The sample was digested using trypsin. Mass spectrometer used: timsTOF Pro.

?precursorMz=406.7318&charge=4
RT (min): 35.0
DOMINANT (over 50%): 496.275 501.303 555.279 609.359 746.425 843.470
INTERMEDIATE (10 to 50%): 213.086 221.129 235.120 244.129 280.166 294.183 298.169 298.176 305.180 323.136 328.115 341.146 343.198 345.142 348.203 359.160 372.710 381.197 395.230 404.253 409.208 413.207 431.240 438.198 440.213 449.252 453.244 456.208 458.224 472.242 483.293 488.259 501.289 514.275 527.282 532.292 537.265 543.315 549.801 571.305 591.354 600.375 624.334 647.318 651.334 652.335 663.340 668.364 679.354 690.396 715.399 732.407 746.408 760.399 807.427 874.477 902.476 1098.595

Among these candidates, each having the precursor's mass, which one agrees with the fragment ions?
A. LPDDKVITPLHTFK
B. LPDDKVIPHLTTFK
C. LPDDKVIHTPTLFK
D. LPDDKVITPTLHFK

Answer: B, LPDDKVIPHLTTFK. b and y ions matched in the spectrum: 5 for A, 8 for B, 3 for C and 4 for D.

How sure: 0.99
Peak annotations:
294.18: y2
395.23: y3
496.28: y4
609.36: y5
305.18: y5^2
746.43: y6
843.47: y7
668.36: b6
591.35: y5-18
651.33: b6-17
431.24: b8-17^2
298.18: a3
328.12: internal PDD
343.20: internal DKV
348.20: internal IPH
449.25: internal PHLT
453.24: internal HLTT
456.21: internal PDDK
458.22: internal DDKV
555.28: internal PDDKV